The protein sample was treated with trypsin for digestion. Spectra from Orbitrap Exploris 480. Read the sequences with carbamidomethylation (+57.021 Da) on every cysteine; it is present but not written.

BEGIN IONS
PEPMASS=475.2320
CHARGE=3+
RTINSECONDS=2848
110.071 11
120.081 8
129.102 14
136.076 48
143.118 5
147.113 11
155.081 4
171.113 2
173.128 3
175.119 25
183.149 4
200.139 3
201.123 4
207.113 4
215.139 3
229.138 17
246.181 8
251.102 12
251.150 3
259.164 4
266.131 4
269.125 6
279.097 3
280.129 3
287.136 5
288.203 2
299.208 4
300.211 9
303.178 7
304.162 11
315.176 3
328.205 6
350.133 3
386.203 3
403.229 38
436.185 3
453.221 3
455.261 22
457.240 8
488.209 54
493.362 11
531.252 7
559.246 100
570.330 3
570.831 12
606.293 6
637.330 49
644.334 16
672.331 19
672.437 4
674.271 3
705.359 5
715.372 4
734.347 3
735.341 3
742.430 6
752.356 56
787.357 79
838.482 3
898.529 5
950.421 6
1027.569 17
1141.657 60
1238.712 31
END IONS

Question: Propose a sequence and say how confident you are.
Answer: SREDAIDYAVER (very high)

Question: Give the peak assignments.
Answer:
559.25: b5
787.36: b7
752.36: y6
488.21: b4
637.33: y5
136.08: imm. Y
403.23: y3
175.12: y1
672.33: b6
644.33: a6
251.10: int(DY-CO)
304.16: y2
457.24: y4-NH3
531.25: a5
950.42: b8
287.14: y2-NH3
143.12: int(AV-CO)
734.35: y6-H2O
350.13: int(DYA)
280.13: b5++
386.20: y3-NH3
279.10: int(DY)
171.11: int(AV)

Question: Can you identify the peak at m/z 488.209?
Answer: m/z 488.209 is identified as b4, representing the first 4 residues (SRED), charge 1+.

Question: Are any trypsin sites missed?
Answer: 1, namely after R2.

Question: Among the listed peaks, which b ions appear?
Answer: b4, b5, b6, b7 and b8.